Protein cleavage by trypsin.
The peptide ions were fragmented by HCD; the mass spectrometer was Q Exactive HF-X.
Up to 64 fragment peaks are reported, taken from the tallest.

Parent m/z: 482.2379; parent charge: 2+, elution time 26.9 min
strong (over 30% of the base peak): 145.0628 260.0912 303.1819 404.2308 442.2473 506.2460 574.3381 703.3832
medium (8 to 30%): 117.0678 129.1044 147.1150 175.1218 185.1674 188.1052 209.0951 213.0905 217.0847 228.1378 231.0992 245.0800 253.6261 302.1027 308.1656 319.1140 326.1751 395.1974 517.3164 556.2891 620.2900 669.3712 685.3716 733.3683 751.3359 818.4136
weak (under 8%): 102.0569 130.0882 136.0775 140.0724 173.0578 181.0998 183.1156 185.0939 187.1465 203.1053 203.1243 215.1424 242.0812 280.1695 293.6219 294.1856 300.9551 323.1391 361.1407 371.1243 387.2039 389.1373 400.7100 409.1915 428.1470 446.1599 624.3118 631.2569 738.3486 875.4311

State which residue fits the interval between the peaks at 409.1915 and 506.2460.
With a residue mass of 97.0528, proline (P) matches the gap of 97.0545.

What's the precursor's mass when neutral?
Multiplying (m/z − 1.00728) by 2 gives a neutral mass of 962.461 Da.

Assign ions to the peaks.
  175.1218 y(1) +R
  409.1915 y(3) +SM(ox)
  506.2460 y(4) +P
  253.6261 y(4)++
  620.2900 y(5) +N
  733.3683 y(6) +L
  231.0992 b(2) +ET
  442.2473 y(4)-CH4SO
  556.2891 y(5)-CH4SO
  669.3712 y(6)-CH4SO
  213.0905 b(2)-H2O
  326.1751 b(3)-H2O
  624.3118 b(6)-H2O
  102.0569 a(1)
  203.1053 a(2)

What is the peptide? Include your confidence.
ETLNPSM(ox)R
Posterior probability: 90%
Probable second peptide in the scan: SGDEGLTGAR, charge 2, m/z 481.73; its peaks: b(2) 145.0628, b(3) 260.0912, y(3) 303.1819, b(4) 389.1373, y(4) 404.2308, b(5) 446.1599, y(5) 517.3164, y(6) 574.3381, y(7) 703.3832, y(8) 818.4136, y(9) 875.4311